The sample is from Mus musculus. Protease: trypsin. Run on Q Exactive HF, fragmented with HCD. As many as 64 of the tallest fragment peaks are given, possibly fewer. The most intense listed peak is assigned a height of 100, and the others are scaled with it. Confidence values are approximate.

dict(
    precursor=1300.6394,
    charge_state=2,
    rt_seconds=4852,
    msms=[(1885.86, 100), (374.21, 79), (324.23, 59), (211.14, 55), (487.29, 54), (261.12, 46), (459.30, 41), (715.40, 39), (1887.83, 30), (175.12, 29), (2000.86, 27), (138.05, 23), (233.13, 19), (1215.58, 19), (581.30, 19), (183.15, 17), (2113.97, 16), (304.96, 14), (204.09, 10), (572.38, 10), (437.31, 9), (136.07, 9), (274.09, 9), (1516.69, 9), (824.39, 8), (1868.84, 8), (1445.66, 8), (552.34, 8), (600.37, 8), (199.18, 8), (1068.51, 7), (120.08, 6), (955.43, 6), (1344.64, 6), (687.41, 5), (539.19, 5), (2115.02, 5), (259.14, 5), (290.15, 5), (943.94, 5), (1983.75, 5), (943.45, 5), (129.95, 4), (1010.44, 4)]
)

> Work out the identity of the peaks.
175.12: y1 +R; 290.15: y2 +D; 581.30: y4 +YK; 824.39: y6 +NE; 955.43: y7 +M; 1068.51: y8 +I; 1215.58: y9 +F; 1344.64: y10 +E; 1445.66: y11 +T; 1516.69: y12 +A; 1885.86: y16; 943.45: y16^2; 2000.86: y17 +D; 2113.97: y18 +I; 261.12: b2 +YP; 374.21: b3 +L; 487.29: b4 +I; 600.37: b5 +I; 715.40: b6 +D; 1868.84: y16-17; 233.13: a2; 459.30: a4; 572.38: a5; 183.15: int. PL-28; 211.14: int. PL; 324.23: int. PLI; 437.31: int. PLII; 120.08: F immonium; 136.07: Y immonium

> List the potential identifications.
1. YPLIIDPSGQATEFIMNEYKDR, high, 90%